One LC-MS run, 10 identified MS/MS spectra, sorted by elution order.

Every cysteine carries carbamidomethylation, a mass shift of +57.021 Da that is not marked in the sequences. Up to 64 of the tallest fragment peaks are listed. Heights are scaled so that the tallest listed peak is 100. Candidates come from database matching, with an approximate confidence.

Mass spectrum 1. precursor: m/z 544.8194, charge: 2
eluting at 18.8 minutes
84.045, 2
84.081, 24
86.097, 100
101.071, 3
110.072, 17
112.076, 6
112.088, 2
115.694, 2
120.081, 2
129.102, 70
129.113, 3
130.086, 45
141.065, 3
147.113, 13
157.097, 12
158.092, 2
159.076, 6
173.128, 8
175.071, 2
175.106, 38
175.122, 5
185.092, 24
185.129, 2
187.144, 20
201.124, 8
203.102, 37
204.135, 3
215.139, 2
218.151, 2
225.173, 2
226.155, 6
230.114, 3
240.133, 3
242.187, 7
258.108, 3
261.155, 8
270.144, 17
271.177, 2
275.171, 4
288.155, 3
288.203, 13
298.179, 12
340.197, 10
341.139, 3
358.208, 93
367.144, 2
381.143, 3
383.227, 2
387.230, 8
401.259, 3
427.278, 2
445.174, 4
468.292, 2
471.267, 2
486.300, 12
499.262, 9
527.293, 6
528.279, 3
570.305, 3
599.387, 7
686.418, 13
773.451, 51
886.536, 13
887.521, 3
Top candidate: TTISSLKPGGK
Posterior probability: 99%
Fragment matches:
147.11 y_1
204.14 y_2
261.16 y_3
358.21 y_4
486.30 y_5
599.39 y_6
686.42 y_7
773.45 y_8
387.23 y_8++
886.54 y_9
203.10 b_2
129.10 y_1-H2O
130.09 y_1-NH3
340.20 y_4-H2O
185.09 b_2-H2O
298.18 b_3-H2O
175.11 a_2
173.13 int IS-CO
175.07 int SS
187.14 int TI-CO
201.12 int IS
215.14 int TI
226.16 int KP
242.19 int LK
270.14 int ISS-H2O
288.16 int ISS
84.08 imm(K-NH3)
86.10 imm(L/I)

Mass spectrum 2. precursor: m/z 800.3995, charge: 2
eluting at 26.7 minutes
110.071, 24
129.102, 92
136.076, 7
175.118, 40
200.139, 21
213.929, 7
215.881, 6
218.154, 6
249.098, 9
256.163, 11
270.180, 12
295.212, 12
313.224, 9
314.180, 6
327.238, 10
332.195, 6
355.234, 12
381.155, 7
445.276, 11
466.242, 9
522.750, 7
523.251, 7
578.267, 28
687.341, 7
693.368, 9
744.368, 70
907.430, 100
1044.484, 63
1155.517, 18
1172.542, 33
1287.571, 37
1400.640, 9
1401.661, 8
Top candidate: AKLDQHYGSYYVR
Posterior probability: 99%
Fragment matches:
175.12 y_1
687.34 y_5
744.37 y_6
907.43 y_7
1044.48 y_8
522.75 y_8++
1172.54 y_9
1287.57 y_10
1400.64 y_11
200.14 b_2
313.22 b_3
693.37 b_6
1155.52 y_9-NH3
578.27 y_9-NH3++
295.21 b_3-H2O
110.07 imm(H)
136.08 imm(Y)
523.25 y_8++ isotope

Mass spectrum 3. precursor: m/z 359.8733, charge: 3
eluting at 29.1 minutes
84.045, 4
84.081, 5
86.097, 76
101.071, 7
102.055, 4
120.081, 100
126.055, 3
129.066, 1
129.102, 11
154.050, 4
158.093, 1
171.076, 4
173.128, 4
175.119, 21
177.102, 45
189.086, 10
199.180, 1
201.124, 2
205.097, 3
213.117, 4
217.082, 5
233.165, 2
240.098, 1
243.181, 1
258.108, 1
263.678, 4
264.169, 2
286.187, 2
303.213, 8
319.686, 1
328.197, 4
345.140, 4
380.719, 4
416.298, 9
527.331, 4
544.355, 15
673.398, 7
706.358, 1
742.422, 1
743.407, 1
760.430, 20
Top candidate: GFVTEQIKR
Posterior probability: 99%
Fragment matches:
175.12 y_1
303.21 y_2
416.30 y_3
544.36 y_4
673.40 y_5
205.10 b_2
158.09 y_1-NH3
286.19 y_2-NH3
527.33 y_4-NH3
264.17 y_4-NH3++
328.20 y_5-H2O++
177.10 a_2
173.13 int VT-CO
201.12 int VT
240.10 int EQ-H2O
258.11 int EQ
84.05 imm(E-H2O)
84.08 imm(K-NH3)
86.10 imm(L/I)
101.07 imm(Q)
102.06 imm(E)
120.08 imm(F)

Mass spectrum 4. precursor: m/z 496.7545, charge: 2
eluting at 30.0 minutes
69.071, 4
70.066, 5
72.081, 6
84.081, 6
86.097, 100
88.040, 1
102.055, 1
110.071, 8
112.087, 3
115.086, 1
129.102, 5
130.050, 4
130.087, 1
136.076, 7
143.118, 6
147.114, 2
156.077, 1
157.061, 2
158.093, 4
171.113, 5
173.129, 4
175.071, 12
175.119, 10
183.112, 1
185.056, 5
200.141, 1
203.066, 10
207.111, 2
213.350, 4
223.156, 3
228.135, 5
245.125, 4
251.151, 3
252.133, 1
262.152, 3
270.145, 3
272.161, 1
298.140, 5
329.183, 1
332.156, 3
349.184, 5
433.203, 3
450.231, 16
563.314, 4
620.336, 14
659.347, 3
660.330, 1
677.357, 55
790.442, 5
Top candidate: DSIGGITSSR
Posterior probability: 99%
Fragment matches:
175.12 y_1
262.15 y_2
349.18 y_3
450.23 y_4
563.31 y_5
620.34 y_6
677.36 y_7
790.44 y_8
203.07 b_2
158.09 y_1-NH3
245.13 y_2-NH3
332.16 y_3-NH3
433.20 y_4-NH3
659.35 y_7-H2O
660.33 y_7-NH3
185.06 b_2-H2O
298.14 b_3-H2O
88.04 a_1
175.07 a_2
143.12 int IG-CO
171.11 int IG
228.14 int IGG
272.16 int GIT
329.18 int GGIT
86.10 imm(L/I)
112.09 imm(R-NH3)

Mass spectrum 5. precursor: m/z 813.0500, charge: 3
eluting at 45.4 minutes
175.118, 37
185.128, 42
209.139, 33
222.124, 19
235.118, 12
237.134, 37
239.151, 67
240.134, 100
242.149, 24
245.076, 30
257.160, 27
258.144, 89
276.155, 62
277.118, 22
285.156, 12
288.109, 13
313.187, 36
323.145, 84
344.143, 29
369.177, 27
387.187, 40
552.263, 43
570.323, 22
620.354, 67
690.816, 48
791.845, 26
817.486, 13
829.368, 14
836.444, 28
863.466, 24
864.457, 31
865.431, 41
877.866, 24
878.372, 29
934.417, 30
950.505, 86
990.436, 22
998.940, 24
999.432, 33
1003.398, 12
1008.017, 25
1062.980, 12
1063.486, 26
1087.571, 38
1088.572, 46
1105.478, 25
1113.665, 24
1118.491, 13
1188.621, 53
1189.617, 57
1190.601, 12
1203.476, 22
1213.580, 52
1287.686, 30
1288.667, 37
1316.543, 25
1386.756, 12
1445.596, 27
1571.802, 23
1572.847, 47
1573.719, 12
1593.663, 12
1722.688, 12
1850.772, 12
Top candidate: AIQKELGDSDERDDIAEFEEK
Posterior probability: 99%
Fragment matches:
276.16 y_2
552.26 y_4
865.43 y_7
690.82 y_11++
791.85 y_13++
877.87 y_15++
934.42 y_16++
998.94 y_17++
1062.98 y_18++
185.13 b_2
313.19 b_3
570.32 b_5
258.14 y_2-H2O
387.19 y_3-H2O
1118.49 y_19-NH3++
344.14 int DDI
878.37 y_15++ isotope
1063.49 y_18++ isotope

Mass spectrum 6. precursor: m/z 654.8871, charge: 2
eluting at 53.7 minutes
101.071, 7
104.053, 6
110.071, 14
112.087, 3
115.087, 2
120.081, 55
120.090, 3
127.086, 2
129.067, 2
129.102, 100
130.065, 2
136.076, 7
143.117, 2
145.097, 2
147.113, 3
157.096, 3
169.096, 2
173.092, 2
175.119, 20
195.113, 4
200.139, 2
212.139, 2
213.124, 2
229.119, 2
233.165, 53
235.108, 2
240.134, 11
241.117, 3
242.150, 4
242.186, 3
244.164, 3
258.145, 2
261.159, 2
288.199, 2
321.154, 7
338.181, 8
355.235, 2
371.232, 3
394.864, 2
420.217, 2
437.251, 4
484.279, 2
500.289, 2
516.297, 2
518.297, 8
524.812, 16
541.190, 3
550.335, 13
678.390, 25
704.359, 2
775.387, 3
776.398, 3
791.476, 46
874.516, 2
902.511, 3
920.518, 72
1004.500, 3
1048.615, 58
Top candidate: FIKEIQLVYR
Posterior probability: 99%
Fragment matches:
175.12 y_1
338.18 y_2
437.25 y_3
550.34 y_4
678.39 y_5
791.48 y_6
920.52 y_7
1048.62 y_8
524.81 y_8++
261.16 b_2
518.30 b_4
321.15 y_2-NH3
902.51 y_7-H2O
516.30 y_8-NH3++
500.29 b_4-H2O
233.17 a_2
240.13 int KE-H2O
242.15 int IQ
242.19 int IK
258.15 int KE
355.24 int IQL
484.28 int EIQL
101.07 imm(Q)
112.09 imm(R-NH3)
120.08 imm(F)
136.08 imm(Y)

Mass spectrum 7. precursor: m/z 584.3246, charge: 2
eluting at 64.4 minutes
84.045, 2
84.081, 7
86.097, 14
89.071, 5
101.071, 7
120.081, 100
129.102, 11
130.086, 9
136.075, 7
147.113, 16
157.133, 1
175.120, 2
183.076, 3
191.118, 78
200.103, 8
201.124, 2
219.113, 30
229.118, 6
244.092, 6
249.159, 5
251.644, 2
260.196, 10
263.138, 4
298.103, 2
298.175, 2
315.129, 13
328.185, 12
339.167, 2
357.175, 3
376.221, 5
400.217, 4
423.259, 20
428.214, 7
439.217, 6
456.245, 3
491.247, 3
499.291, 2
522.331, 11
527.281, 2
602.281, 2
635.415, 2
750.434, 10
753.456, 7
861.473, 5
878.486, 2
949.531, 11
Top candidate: AFAQDIVYLK
Posterior probability: 99%
Fragment matches:
147.11 y_1
260.20 y_2
423.26 y_3
522.33 y_4
635.42 y_5
750.43 y_6
878.49 y_7
949.53 y_8
219.11 b_2
129.10 y_1-H2O
130.09 y_1-NH3
861.47 y_7-NH3
191.12 a_2
200.10 int AQ
201.12 int DI-CO
229.12 int DI
244.09 int QD
263.14 int VY
315.13 int AQD
328.19 int DIV
357.18 int QDI
376.22 int IVY
428.21 int AQDI
456.25 int QDIV
491.25 int DIVY
84.05 imm(Q-NH3)
84.08 imm(K-NH3)
86.10 imm(L/I)
101.07 imm(Q)
120.08 imm(F)
136.08 imm(Y)

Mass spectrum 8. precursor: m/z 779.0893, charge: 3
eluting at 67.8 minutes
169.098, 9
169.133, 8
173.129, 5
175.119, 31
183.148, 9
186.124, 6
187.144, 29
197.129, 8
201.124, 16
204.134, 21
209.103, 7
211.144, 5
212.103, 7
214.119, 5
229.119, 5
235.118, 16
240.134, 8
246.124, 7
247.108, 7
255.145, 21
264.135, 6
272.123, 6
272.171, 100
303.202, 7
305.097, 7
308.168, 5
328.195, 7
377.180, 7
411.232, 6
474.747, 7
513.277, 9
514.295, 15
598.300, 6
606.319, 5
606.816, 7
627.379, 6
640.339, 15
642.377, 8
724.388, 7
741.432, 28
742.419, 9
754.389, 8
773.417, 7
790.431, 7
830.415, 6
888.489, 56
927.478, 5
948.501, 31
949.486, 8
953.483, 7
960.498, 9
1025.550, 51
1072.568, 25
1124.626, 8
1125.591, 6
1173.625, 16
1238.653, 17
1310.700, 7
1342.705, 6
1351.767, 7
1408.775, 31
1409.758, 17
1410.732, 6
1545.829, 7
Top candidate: KGAALMFAHGLNVHFNLIEPR
Posterior probability: 99%
Fragment matches:
175.12 y_1
272.17 y_2
514.30 y_4
627.38 y_5
741.43 y_6
888.49 y_7
1025.55 y_8
513.28 y_8++
1124.63 y_9
1238.65 y_10
1351.77 y_11
1408.78 y_12
1545.83 y_13
773.42 y_13++
186.12 b_2
328.20 b_4
790.43 b_8
927.48 b_9
606.32 b_12++
1310.70 b_13
724.39 b_14++
255.15 y_2-NH3
169.10 b_2-NH3
240.13 b_3-NH3
1072.57 b_20-NH3++
209.10 int AH
214.12 int NV
606.82 b_12++ isotope

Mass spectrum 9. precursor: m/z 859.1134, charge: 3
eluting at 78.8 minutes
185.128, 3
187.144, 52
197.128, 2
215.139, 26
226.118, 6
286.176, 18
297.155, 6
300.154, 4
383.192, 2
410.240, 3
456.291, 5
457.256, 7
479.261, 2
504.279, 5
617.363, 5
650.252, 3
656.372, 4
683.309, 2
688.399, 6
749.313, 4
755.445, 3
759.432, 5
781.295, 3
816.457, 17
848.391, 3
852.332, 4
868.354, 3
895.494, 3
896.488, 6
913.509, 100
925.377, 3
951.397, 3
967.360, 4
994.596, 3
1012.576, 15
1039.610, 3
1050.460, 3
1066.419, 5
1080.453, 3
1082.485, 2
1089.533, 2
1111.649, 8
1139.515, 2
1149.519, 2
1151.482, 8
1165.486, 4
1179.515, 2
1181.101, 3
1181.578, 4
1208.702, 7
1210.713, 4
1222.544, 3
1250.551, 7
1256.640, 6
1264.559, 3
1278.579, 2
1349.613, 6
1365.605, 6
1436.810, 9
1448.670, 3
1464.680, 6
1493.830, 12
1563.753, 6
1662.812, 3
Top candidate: TIALDAMGGDHGPEVVVPGAALSLER
Posterior probability: 99%
Fragment matches:
504.28 y_4
617.36 y_5
688.40 y_6
759.43 y_7
816.46 y_8
913.51 y_9
457.26 y_9++
1012.58 y_10
1111.65 y_11
1210.71 y_12
1436.81 y_14
1493.83 y_15
1181.10 y_24++
215.14 b_2
286.18 b_3
1082.49 b_11
1139.52 b_12
1365.61 b_14
683.31 b_14++
1464.68 b_15
1563.75 b_16
1662.81 b_17
895.49 y_9-H2O
896.49 y_9-NH3
197.13 b_2-H2O
187.14 a_2
185.13 int IA
226.12 int PGA
297.16 int PGAA
300.15 int ALD
383.19 int GPEV
410.24 int PGAAL

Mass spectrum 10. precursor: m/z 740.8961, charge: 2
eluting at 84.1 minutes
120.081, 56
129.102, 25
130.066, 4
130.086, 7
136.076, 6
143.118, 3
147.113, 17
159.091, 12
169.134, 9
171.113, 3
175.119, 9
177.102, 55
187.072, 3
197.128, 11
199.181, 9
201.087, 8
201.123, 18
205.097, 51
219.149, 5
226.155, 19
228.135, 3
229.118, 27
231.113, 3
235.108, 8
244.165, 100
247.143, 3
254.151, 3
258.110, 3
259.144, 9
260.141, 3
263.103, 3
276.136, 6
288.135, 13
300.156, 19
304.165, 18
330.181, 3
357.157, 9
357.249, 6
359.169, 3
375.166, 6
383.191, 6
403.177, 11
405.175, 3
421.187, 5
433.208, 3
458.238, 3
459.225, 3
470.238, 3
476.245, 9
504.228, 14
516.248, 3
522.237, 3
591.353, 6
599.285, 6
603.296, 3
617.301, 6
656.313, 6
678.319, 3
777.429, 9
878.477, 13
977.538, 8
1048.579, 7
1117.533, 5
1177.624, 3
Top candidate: GFVEAVTWSFIPK
Posterior probability: 99%
Fragment matches:
147.11 y_1
244.17 y_2
357.25 y_3
591.35 y_5
777.43 y_6
878.48 y_7
977.54 y_8
1048.58 y_9
1177.62 y_10
205.10 b_2
304.17 b_3
433.21 b_4
129.10 y_1-H2O
130.09 y_1-NH3
226.16 y_2-H2O
177.10 a_2
143.12 int AV-CO
171.11 int AV
201.09 int EA
201.12 int VT
219.15 int FV-CO
229.12 int VE
235.11 int SF
247.14 int FV
260.14 int TW-CO
288.14 int TW
300.16 int VEA
357.16 int TWS-H2O
375.17 int TWS
403.18 int WSF-H2O
421.19 int WSF
458.24 int AVTW
522.24 int TWSF
120.08 imm(F)
159.09 imm(W)

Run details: Origin (species): Hyphomicrobium sp. MC8b. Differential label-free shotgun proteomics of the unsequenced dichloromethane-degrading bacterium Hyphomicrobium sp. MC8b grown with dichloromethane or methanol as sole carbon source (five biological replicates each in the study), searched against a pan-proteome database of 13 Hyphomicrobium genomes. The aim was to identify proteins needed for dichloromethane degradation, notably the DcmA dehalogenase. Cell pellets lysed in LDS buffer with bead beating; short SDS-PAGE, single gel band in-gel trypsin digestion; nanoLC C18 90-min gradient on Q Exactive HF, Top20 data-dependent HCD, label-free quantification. Conditions of this sample: strain: MC8b; material: cells; medium: mineral minimal medium; time: exponential phase; genome: PRJEB40967. Proteins were subjected to digestion with trypsin. Acquisition instrument: Q Exactive HF.